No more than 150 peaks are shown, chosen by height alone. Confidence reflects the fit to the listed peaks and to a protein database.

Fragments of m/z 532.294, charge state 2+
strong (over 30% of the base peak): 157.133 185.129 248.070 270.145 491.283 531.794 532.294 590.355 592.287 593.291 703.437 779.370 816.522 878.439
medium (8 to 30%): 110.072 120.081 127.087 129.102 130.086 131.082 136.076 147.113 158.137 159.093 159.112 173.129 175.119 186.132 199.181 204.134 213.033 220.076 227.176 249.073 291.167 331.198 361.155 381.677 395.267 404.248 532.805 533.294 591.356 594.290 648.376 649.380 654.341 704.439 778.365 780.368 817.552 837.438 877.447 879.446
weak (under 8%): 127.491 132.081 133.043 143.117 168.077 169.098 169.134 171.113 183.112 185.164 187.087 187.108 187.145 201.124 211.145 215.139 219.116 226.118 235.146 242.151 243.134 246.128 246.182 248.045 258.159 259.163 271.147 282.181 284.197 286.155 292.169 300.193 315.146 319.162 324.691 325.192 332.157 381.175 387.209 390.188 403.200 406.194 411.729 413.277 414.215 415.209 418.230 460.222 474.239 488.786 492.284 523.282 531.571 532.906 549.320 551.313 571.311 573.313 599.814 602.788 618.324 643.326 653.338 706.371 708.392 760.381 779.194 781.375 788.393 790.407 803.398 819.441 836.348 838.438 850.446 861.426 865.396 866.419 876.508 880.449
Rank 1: SC(cam)ILVSISGK (prob. 0.99)
Modified residues: carbamidomethylation on C2
Molecular formula: C45H82N12O15S
Bond coverage: 8 of 9
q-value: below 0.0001
Protein match: Integrator complex subunit 11 (Ints11, Q9CWS4)
Residues: 18-27
Protein's organism: Mus musculus
Measured neutral mass: 1062.573 Da
Order not shown by the fragments: S1-C2
Matched peaks:
129.102 y1-H2O
130.086 y1-NH3
133.043 immonium C(cam)
147.113 y1
187.108 y2-NH3
204.134 y2
220.076 a2
248.070 b2
249.073 b2 M+1
282.181 int(LVS-H2O)
291.167 y3
292.169 y3 M+1
300.193 int(LVS)
361.155 b3
387.209 int(C(cam)IL)
404.248 y4
413.277 int(ILVS)
474.239 b4
491.283 y5
492.284 y5 M+1
532.294 precursor++
573.313 b5
590.355 y6
591.356 y6 M+1
703.437 y7
704.439 y7 M+1
816.522 y8

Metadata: The sample was sourced from Mus musculus. Recorded for this sample: material: primary myoblasts; genotype: floxed control (Tnf flox); time: 2 days differentiation; extract: nuclear protein fraction. The proteins were cleaved with trypsin. Peptides were fragmented with HCD and the spectra were recorded on Orbitrap Exploris 480.